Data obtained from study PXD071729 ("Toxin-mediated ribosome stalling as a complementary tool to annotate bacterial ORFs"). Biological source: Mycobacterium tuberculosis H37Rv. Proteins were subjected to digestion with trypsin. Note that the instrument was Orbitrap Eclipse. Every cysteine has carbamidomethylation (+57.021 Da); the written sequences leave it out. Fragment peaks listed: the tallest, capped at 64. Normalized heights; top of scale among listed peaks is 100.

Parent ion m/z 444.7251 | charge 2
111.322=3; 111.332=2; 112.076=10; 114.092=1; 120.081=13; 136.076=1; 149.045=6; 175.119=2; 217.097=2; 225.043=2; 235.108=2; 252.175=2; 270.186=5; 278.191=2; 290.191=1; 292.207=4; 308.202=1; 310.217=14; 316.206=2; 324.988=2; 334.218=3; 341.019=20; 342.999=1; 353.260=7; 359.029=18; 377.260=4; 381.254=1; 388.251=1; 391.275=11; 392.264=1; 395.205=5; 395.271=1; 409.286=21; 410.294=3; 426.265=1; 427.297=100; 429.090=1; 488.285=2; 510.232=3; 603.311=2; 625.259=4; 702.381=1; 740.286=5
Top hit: ADVDAIER 90%
Calculated monoisotopic mass: 887.4349 Da; Matched intensity: 3%; Cleavages seen: 4 of 7; Protein: Dihydroxy-acid dehydratase (ilvD, P9WKJ5); Taxon: Mycobacterium tuberculosis; Stretches of unproven order: A1-D2, A5-E7
Peak assignments: 175.119 y1, 488.285 y4, 603.311 y5, 702.381 y6
Likely interfering peptide: FDDDYGR/2 at m/z 444.18, with 395.205 y3, 510.232 y4, 625.259 y5, 740.286 y6